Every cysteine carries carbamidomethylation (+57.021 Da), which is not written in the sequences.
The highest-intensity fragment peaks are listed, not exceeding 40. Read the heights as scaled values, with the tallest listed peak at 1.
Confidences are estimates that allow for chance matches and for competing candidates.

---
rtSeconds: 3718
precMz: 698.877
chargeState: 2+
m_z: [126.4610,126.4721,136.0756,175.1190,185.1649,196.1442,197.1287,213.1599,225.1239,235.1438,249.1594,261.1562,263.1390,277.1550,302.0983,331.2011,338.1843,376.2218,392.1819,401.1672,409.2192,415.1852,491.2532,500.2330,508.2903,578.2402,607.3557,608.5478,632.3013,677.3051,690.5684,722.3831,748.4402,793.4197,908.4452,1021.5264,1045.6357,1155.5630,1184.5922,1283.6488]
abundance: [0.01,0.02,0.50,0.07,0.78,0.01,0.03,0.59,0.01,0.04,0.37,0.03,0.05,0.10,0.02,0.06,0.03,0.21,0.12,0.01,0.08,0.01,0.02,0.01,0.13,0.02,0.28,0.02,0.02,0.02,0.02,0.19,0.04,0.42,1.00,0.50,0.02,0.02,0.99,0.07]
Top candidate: IVYIDADVVAYR
Probability correct: 0.99
Alternatives: none close
Theoretical neutral mass: 1395.7398 Da | Matched intensity: 94% | Protein match: glycogenin glucosyltransferase (SMACR_06637, A0A8S8ZK61) | Location: 103-114 | Protein's organism: Sordaria macrospora | Neutral mass: 1395.739 Da
Matched peaks:
136.0756 imm. Y
175.1190 y1+
185.1649 a2+
213.1599 b2+
235.1438 int. VY-CO
249.1594 int. YI-CO
263.1390 int. VY
277.1550 int. YI
302.0983 int. DAD
338.1843 y2+
376.2218 b3+
392.1819 int. YID
401.1672 int. DADV
409.2192 y3+
415.1852 int. IDAD
491.2532 int. VYID
508.2903 y4+
607.3557 y5+
722.3831 y6+
793.4197 y7+
908.4452 y8+
1021.5264 y9+
1184.5922 y10+

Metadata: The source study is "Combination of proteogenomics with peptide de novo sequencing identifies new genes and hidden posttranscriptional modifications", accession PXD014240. Taxonomy: Sordaria macrospora. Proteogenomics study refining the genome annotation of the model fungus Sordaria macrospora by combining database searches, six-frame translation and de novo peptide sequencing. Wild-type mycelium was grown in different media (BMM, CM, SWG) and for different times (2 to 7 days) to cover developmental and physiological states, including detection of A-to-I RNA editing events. Conditions of this sample: strain: R19027 (wild type); genotype: wild type; genome: PRJNA391581; material: mycelium; time: 7 days; medium: BMM liquid medium; method: trypsin digestion, pH 8. Digestion of the proteins employed trypsin.